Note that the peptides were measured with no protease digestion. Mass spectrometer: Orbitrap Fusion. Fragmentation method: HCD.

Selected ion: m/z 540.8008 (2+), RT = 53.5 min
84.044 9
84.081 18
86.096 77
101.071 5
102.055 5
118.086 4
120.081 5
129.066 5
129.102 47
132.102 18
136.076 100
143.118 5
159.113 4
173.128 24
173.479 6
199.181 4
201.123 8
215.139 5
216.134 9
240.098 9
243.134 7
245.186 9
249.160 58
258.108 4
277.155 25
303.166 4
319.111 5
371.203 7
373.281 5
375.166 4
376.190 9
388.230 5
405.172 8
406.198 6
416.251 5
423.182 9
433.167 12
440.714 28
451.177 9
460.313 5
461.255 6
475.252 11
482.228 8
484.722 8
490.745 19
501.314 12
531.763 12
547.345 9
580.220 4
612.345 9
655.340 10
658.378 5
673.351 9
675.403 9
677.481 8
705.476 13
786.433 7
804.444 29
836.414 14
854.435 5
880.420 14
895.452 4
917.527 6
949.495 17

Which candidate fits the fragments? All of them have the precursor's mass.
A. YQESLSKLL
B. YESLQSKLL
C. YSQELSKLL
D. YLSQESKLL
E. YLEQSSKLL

Chosen: E (YLEQSSKLL). b and y ions matched to peaks: 8 for A, 8 for B, 8 for C, 10 for D and 13 for E.

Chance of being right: 0.99
Assigned peaks:
84.044	E-H2O immonium
84.081	K-NH3 immonium
86.096	L/I immonium
101.071	Q immonium
102.055	E immonium
132.102	y1
136.076	Y immonium
215.139	internal LE-CO
216.134	internal SK
240.098	internal EQ-H2O
243.134	internal LE
245.186	y2
249.160	a2
258.108	internal EQ
277.155	b2
303.166	internal SSK
373.281	y3
406.198	b3
416.251	internal SSKL
460.313	y4
475.252	b8++
547.345	y5
658.378	y6-NH3
675.403	y6
786.433	y7-H2O
804.444	y7
836.414	b7
917.527	y8
949.495	b8